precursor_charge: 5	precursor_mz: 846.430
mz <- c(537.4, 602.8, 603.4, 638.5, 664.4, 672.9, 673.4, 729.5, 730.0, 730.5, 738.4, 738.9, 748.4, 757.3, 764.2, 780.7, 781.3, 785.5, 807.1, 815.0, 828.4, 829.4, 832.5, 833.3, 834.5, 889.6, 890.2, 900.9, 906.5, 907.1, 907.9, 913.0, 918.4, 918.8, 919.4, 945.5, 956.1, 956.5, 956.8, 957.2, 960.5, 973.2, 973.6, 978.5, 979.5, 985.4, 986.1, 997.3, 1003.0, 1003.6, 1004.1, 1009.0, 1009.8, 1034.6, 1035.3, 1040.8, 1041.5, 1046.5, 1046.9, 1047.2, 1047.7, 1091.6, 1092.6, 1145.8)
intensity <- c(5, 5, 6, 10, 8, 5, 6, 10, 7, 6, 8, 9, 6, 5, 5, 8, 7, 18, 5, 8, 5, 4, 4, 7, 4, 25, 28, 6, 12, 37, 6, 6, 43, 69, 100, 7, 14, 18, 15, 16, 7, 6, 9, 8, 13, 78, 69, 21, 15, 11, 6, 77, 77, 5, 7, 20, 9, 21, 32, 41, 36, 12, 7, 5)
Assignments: 638.5 is b12(2+), 664.4 is b5, 748.4 is y7-NH3, 889.6 is y22(3+), 918.8 is y23(3+), 956.5 is y24(3+), 960.5 is b9-H2O, 978.5 is b9, 985.4 is y25(3+), 1009.0 is y26(3+), 1046.9 is y27(3+), 1091.6 is b10, 1092.6 is b10 13C
Proposed sequence: KYSVWIGGSILASLSTFQQM(+15.99)WISKQEYDEAGPSIVHR
Conf.: high
Modified residues: oxidation on M20; Intensity explained: 31%; Cleavages seen: 8 of 36; Measured neutral mass: 4227.114 Da

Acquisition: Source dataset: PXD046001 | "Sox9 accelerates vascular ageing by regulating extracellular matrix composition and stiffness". Organism: Homo sapiens. Cells produced ECM on gelatin-coated plates with ascorbate, decellularized with Triton/NH4OH, acetone precipitated, deglycosylated (GAG lyases, PNGaseF), reduced, alkylated, trypsin digested; nanoLC C18 50 cm, 60 min gradient, Orbitrap Fusion Lumos, label-free DDA. Enzyme used for proteolysis: trypsin. The spectra were recorded on Orbitrap Fusion Lumos. Fragment masses are of low resolution, good to about 0.5 m/z.